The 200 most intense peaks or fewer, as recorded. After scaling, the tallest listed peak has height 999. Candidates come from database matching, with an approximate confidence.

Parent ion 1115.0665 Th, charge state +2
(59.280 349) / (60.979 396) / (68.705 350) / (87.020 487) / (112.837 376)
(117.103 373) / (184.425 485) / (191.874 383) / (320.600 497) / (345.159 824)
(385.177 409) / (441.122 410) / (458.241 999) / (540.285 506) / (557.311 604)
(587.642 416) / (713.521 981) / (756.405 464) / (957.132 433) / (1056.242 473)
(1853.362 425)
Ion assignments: [(458.241, "b4"), (345.159, "b3"), (557.311, "b5"), (540.285, "b5-NH3")]
Top hit: MNVLVPTVFAQPNFFDAYR
Confidence: low, 60%
Not ruled out: something else (low, 40%)

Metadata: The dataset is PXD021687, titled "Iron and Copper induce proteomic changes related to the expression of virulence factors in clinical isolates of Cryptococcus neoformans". The specimen is from Cryptococcus neoformans VNI. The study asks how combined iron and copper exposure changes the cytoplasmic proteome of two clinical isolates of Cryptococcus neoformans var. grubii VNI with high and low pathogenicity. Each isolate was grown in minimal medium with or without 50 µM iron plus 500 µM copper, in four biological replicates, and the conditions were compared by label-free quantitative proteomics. Cells were broken by bead beating in lysis buffer and the cytoplasmic extract was cleaned on a concentrator gel. Proteins were reduced, alkylated and digested in-gel with trypsin. Label-free nanoLC-MS/MS was run on an EASY-nLC1000 with a Q Exactive HF. Conditions of this sample: strain: clinical isolate 2807 (VNI); material: cytoplasmic protein extract of yeast cells; medium: minimal medium. Protease for the digest: trypsin. MS instrument: Q Exactive HF.